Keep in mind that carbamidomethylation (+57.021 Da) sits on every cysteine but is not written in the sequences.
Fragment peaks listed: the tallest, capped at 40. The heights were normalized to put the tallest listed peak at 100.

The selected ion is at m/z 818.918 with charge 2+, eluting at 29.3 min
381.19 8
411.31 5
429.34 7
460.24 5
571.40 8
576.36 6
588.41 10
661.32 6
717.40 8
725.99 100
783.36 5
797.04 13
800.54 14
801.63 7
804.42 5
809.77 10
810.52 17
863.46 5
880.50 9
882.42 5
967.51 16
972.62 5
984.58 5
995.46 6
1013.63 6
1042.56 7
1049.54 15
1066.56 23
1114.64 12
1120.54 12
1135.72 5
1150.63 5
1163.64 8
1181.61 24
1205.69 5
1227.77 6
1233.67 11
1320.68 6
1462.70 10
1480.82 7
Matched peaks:
- 588.41: y6
- 717.40: y7 +E
- 880.50: y8 +Y
- 967.51: y9 +S
- 1066.56: y10 +V
- 1181.61: y11 +D
- 725.99: y13(2+) +LR
- 1049.54: b9
- 1120.54: b10 +A
- 1233.67: b11 +I
- 1462.70: b14 +TAG
- 863.46: y8-17
- 1163.64: y11-18
- 1320.68: y12-17
- 1205.69: a11
- 809.77: prec-18(2+)
Peptide call: GELRDVSYEAITAGR
ID confidence: near certain
Lower-ranked matches: none close
PTMs: none; Formula: C69H113N21O25; Bond coverage: 10 of 14; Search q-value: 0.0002; Stretches of unproven order: G1-E2, L3-R4, T12-G14

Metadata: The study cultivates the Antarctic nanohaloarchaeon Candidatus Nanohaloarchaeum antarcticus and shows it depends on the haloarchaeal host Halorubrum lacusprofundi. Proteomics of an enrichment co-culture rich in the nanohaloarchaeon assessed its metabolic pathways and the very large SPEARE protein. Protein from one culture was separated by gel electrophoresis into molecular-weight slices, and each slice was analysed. The sample: run type: fraction series; organism: Candidatus Nanohaloarchaeum antarcticus with Halorubrum lacusprofundi (enrichment co-culture); material: cells (whole cell protein extract); extract: SDS-PAGE gel slice, in-gel trypsin digest; fraction: gel slice below 52 kDa. Protein cleavage by trypsin. Mass spectrometer used: Orbitrap Fusion Lumos. Fragment masses are of low resolution, good to about 0.5 m/z.